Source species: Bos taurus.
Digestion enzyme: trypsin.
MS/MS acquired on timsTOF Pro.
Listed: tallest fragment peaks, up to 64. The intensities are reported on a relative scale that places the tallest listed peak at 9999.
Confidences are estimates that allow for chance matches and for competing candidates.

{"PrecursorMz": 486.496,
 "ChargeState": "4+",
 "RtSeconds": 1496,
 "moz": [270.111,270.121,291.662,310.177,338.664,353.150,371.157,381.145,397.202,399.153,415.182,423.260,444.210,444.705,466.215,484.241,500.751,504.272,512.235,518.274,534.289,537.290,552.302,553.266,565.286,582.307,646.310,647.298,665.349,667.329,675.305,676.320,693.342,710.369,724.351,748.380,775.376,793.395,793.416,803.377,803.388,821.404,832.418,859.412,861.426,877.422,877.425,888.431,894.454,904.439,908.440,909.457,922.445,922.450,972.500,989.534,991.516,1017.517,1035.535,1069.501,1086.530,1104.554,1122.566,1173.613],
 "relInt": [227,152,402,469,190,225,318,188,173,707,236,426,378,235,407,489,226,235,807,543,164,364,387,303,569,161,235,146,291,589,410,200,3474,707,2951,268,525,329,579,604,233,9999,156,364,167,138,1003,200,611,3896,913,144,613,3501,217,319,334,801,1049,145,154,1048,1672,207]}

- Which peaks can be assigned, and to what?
  821.404  b7
904.439  b8-H2O
922.450  b8
693.342  b6
724.351  y6
1122.566  b10
1035.535  b9
1104.554  b10-H2O
908.440  y8
512.235  internal-PGDEL
1017.517  b9-H2O
399.153  internal-PGDE
894.454  a8
667.329  y5
565.286  b5
518.274  b9 2+
310.177  y2
423.260  y3
466.215  b4
552.302  y4
537.290  a5
553.266  b10-NH3 2+
665.349  a6
415.182  internal-GDEL
803.388  b7-H2O
270.111  internal-PGD
676.320  b6-NH3
338.664  b6-NH3 2+
534.289  y4-H2O

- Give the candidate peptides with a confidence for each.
  GHRDVQQTLSPGDELYK (prob. 99%)